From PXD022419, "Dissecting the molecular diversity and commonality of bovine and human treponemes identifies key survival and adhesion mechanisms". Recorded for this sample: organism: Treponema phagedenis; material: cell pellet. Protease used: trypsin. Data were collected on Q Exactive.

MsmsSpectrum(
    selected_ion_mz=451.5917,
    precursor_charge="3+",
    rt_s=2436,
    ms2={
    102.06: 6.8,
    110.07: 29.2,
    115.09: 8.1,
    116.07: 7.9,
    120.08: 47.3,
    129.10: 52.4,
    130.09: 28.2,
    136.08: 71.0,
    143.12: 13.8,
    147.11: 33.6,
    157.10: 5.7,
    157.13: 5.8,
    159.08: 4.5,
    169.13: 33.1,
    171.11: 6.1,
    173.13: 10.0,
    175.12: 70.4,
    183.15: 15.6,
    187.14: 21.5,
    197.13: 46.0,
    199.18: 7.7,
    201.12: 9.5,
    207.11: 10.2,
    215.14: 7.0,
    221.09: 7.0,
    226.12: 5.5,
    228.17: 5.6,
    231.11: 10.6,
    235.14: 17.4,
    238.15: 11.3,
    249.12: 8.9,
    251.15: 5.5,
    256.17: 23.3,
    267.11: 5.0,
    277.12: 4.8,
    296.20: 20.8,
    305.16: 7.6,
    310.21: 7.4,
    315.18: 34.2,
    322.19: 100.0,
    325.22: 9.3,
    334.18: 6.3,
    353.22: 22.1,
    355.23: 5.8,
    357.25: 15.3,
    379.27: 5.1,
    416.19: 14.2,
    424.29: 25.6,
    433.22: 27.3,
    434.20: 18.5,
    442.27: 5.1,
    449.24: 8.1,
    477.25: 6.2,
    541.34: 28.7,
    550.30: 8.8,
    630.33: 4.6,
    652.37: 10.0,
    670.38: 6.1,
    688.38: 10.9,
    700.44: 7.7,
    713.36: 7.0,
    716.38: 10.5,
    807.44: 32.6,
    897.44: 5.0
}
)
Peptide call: VYGLIHEPSPIK (very likely)
Modifications: none | Formula: C64H101N15O17 | Backbone bonds with an ion: 5 of 11 | Measured neutral mass: 1351.753 Da | Order taken from the database: V1-I5, P8-S9, P10-I11
Fragment assignments: 102.06 E immonium; 110.07 H immonium; 129.10 y(1)-H2O+; 130.09 y(1)-NH3+; 136.08 Y immonium; 147.11 y(1)+; 235.14 a(2)+; 334.18 internal-YGL; 357.25 y(3)+; 541.34 y(5)+; 652.37 y(6)-H2O+; 670.38 y(6)+; 807.44 y(7)+